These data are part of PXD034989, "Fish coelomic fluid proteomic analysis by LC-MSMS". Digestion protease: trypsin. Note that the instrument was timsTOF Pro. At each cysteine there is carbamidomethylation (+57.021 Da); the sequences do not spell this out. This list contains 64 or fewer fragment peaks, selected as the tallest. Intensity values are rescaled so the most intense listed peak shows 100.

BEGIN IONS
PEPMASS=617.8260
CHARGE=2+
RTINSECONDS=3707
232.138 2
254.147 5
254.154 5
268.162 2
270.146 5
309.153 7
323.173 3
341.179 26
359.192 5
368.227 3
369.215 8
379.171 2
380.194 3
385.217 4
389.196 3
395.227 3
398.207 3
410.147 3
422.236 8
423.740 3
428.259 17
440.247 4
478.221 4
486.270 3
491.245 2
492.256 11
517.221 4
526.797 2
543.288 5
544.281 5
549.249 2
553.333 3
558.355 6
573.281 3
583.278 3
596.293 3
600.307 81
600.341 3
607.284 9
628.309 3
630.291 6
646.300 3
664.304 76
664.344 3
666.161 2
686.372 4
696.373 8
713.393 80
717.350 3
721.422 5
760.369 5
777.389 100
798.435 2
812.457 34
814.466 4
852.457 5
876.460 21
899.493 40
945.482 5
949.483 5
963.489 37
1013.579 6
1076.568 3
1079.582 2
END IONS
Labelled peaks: 777.389 (y7), 600.307 (y6-64), 713.393 (y7-64), 664.304 (y6), 899.493 (y9-64), 963.489 (y9), 812.457 (y8-64), 341.179 (b4-18), 876.460 (y8), 428.259 (y4-64), 492.256 (y4), 607.284 (y5), 543.288 (y5-64), 254.147 (b3-18), 359.192 (b4), 945.482 (y9-18), 760.369 (y7-17), 440.247 (b5-18), 553.333 (b6-18), 380.194 (y7-18(2+)), 1076.568 (y10), 389.196 (y7(2+)), 646.300 (y6-18), 379.171 (y3), 232.138 (y2)
Candidates:
  ASLSVLGDLM(ox)GR | 99%
Formula: C51H91N15O18S
Mass error: -1.0 ppm
Intensity explained: 79%
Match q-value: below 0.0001